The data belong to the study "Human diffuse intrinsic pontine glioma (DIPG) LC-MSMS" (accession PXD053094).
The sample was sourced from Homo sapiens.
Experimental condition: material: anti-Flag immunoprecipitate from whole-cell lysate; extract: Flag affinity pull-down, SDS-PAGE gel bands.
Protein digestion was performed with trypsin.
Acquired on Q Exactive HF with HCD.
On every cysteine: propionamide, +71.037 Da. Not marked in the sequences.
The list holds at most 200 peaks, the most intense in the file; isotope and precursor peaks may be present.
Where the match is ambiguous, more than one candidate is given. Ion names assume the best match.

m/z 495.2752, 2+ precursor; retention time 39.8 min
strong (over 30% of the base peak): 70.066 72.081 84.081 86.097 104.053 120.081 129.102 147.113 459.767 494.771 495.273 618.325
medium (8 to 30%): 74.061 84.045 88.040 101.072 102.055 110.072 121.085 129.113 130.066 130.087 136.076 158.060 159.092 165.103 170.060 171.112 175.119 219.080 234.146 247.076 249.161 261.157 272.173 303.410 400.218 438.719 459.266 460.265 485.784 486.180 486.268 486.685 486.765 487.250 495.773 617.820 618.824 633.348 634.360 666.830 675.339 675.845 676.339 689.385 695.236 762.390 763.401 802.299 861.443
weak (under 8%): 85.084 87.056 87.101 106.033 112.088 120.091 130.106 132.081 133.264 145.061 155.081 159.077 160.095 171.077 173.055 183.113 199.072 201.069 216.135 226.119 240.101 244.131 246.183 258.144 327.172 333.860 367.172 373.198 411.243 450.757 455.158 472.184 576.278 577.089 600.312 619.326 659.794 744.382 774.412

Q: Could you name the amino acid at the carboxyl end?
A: It is lysine (K).

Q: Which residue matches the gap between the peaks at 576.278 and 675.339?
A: It works out to 99.061, which fits valine (V) (residue mass 99.068).

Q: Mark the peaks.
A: 72.081 imm. V, 84.045 imm. E-H2O, 84.081 imm. K-NH3, 85.084 imm. K-NH3 M+1, 87.056 imm. N, 102.055 imm. E, 129.102 y1-H2O+, 130.087 y1-NH3+, 147.113 y1+, 159.092 imm. W, 160.095 imm. W M+1, 216.135 b2+, 244.131 y2-NH3+, 261.157 y2+, 486.268 parent-H2O++, 486.765 parent-H2O++ M+1, 495.273 parent++, 495.773 parent++ M+1, 576.278 y4+, 675.339 y5+, 774.412 y6+, 861.443 y7+

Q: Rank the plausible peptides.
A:
- KSVVWENK: confident, 99%

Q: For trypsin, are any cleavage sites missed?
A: Uncut after K1; total 1.

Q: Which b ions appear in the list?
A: b2.

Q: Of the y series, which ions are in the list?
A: y1, y2, y4, y5, y6 and y7.